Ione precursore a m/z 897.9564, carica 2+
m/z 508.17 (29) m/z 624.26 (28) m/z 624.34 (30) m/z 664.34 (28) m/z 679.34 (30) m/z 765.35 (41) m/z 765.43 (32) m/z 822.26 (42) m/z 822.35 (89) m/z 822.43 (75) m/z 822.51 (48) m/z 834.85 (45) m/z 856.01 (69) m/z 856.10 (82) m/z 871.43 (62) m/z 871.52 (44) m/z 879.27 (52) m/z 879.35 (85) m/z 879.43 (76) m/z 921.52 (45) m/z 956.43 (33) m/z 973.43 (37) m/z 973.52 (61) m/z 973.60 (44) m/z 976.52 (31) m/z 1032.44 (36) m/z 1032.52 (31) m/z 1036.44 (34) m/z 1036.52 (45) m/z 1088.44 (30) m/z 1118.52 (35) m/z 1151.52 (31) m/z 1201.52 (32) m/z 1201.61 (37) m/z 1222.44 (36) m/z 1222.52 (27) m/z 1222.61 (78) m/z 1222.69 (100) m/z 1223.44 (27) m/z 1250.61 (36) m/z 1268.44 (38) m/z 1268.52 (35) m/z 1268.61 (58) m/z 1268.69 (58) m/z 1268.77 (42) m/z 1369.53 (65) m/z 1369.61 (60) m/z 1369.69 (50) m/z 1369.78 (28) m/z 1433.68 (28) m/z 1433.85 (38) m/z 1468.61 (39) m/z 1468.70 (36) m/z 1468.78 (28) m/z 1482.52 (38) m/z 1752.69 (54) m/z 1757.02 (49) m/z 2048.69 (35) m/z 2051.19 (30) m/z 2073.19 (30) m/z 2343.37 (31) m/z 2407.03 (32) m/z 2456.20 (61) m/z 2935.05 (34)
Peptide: NVIVFGEDVGTEGGVFR
Conf.: 99%
Modified residues: none; Elemental formula: C80H123N21O26; Error: +1.9 ppm; Cleavages seen: 8 of 16; Precursor neutral mass: 1793.898 Da; Specificity: one end was not made by the enzyme; Order not shown by the fragments: N1-I3, G6-E7, E12-R17
Fragment annotation:
- y6, 664.34
- y7, 765.35
- y8, 822.35
- y9, 921.52
- y10, 1036.52
- y12, 1222.69
- y13, 1369.53
- y14, 1468.61
- b9, 973.52

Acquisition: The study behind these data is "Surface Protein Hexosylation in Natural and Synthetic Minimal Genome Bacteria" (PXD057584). The study's record names Mycoplasmoides genitalium G37 and Mycoplasma mycoides subsp. capri str. GM12. Sample conditions: strain: JCVI-Syn3A; material: membrane-enriched cell fraction; genotype: synthetic minimal genome; medium: SP4 medium with 3 mg/mL maltose; time: stationary phase; extract: trypsin/Lys-C digest, C18 cleanup. Protease for the digest: trypsin. Spectrometer: LTQ Orbitrap Velos Pro. MS2 resolution: low (0.5 m/z tolerance).